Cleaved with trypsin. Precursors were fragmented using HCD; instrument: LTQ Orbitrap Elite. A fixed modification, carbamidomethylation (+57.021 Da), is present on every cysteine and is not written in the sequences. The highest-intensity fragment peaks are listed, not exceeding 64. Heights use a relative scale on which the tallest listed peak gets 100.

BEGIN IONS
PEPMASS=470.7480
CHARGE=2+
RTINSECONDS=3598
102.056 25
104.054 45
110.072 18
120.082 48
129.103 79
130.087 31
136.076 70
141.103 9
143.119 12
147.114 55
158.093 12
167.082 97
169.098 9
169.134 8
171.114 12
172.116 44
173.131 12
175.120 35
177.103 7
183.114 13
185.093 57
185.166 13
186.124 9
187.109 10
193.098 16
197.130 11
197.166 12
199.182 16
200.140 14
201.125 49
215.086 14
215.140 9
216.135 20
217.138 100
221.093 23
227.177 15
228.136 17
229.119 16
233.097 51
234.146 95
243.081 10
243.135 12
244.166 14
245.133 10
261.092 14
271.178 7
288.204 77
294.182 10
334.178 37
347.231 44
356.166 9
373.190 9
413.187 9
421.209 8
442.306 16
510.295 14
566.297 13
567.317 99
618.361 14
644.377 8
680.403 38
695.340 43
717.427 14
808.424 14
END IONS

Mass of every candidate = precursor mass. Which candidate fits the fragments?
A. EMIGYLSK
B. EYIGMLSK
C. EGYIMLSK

(A)
The b and y ions that match come to 7 for A, 3 for B and 3 for C.

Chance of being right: 99%
Labelled peaks:
a1: 102.056
M immonium: 104.054
y1-H2O: 129.103
y1-NH3: 130.087
Y immonium: 136.076
y1: 147.114
y2-H2O: 216.135
a2: 233.097
y2: 234.146
b2-H2O: 243.081
b2: 261.092
internal IGY: 334.178
y3: 347.231
b3-H2O: 356.166
b4-H2O: 413.187
internal GYLS: 421.209
y4: 510.295
y5: 567.317
y6: 680.403